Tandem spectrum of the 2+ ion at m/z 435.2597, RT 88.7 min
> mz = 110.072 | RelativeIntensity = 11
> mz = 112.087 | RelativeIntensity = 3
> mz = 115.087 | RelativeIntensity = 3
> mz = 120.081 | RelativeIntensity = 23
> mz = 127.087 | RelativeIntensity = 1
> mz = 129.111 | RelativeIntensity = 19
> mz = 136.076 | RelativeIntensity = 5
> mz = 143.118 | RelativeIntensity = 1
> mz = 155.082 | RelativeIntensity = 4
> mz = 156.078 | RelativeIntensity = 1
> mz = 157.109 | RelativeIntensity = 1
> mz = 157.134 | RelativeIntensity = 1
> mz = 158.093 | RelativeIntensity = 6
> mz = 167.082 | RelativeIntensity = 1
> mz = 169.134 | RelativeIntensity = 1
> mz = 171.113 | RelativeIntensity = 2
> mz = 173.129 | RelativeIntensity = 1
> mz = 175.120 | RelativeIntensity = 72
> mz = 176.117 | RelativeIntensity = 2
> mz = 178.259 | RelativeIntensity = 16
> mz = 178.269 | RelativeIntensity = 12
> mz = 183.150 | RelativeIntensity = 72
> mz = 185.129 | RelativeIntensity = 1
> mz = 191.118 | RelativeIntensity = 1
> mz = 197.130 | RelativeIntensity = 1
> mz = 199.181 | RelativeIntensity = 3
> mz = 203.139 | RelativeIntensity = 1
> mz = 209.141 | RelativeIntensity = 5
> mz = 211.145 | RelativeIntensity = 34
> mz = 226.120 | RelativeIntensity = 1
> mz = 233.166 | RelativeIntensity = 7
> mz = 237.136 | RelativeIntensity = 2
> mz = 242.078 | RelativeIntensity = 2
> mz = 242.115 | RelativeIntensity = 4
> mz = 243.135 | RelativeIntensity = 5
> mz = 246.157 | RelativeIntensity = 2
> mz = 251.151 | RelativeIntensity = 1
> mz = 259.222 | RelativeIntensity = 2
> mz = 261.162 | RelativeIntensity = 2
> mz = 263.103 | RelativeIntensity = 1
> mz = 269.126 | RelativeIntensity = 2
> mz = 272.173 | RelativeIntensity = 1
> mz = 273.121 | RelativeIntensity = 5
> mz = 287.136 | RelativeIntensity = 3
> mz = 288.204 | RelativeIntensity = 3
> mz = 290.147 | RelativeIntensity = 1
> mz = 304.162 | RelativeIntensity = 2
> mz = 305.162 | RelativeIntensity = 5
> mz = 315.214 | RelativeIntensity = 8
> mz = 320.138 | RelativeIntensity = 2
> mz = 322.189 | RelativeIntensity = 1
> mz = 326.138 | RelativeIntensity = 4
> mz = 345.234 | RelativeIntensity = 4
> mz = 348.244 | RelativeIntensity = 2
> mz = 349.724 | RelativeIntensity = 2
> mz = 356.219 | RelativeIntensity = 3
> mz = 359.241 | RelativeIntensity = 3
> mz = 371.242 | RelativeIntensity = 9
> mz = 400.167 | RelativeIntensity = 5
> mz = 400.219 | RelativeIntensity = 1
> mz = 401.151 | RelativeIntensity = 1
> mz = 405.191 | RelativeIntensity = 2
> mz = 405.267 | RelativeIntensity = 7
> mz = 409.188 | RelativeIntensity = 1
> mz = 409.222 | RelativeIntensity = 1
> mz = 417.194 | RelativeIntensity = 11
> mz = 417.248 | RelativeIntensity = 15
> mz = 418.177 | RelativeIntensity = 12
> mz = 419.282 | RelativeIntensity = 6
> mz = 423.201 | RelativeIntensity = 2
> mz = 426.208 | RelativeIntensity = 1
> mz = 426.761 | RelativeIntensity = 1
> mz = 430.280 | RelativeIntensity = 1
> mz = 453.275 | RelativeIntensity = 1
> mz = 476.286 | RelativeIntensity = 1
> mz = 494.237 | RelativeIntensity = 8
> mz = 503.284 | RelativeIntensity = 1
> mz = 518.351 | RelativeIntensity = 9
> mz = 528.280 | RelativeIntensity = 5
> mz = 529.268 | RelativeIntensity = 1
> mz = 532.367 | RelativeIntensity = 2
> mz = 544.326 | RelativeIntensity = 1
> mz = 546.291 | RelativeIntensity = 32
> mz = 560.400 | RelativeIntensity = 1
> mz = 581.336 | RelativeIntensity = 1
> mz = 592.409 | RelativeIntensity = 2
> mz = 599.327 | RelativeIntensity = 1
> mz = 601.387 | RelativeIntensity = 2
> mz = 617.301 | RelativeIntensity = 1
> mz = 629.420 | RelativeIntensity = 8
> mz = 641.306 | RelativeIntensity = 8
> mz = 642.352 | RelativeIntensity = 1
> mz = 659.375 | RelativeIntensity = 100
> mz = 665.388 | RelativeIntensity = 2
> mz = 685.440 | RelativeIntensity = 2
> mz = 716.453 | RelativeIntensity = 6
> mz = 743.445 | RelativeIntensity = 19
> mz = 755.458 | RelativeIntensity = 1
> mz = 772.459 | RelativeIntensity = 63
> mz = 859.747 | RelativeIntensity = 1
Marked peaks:
m/z 175.120: y1 +R
m/z 304.162: y2 +E
m/z 417.248: y3 +L
m/z 546.291: y4 +E
m/z 659.375: y5 +I
m/z 772.459: y6 +L
m/z 211.145: b2 +PL
m/z 453.275: b4 +IE
m/z 157.109: y1-H2O
m/z 158.093: y1-NH3
m/z 287.136: y2-NH3
m/z 400.219: y3-NH3
m/z 528.280: y4-H2O
m/z 529.268: y4-NH3
m/z 642.352: y5-NH3
m/z 183.150: a2
m/z 243.135: int IE
m/z 356.219: int LIE
m/z 112.087: imm. R-NH3
ID: PLIELER (99%)
Chemical formula: C39H68N10O12
Theoretical neutral mass: 868.5018 Da
Precursor mass error: +3.5 ppm
Share of listed intensity explained: 57%
Backbone bonds with an ion: 6 of 6
Order taken from the database: none

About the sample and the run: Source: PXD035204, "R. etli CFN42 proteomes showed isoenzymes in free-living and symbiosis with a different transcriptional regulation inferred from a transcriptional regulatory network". The analysed material came from Rhizobium etli CFN 42. Recorded for this sample: strain: CFN42; material: bacteroids from root nodules; setting: symbiosis with Phaseolus vulgaris; time: 18 days post-inoculation. Digest: trypsin. Setup: LTQ, HCD.